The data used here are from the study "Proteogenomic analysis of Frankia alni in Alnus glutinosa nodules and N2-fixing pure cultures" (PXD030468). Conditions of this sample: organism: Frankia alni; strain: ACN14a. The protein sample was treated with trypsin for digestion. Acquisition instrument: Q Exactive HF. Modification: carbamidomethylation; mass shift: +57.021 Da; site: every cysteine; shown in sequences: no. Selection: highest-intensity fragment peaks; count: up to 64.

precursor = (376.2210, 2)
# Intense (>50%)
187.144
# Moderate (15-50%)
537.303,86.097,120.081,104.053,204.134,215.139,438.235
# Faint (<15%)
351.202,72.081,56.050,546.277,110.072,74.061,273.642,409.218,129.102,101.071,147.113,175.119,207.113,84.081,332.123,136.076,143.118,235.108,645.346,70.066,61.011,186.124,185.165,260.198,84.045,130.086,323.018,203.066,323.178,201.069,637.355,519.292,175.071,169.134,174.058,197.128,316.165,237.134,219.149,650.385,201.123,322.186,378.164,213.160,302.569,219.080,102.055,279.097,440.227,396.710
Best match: TIVSFGK [50%] or TLVSFGK [50%]
These differ only by I and L, which have the same mass.
Labelled peaks, assuming the first: {"immonium V": 72.081, "a1": 74.061, "immonium K-NH3": 84.081, "immonium L/I": 86.097, "immonium F": 120.081, "y1-H2O": 129.102, "y1-NH3": 130.086, "y1": 147.113, "internal IV-CO": 185.165, "y2-H2O": 186.124, "a2": 187.144, "b2-H2O": 197.128, "y2": 204.134, "internal SF-CO": 207.113, "internal IV": 213.160, "b2": 215.139, "internal SF": 235.108, "y3": 351.202, "y4": 438.235, "y5-H2O": 519.292, "y5": 537.303, "y6": 650.385}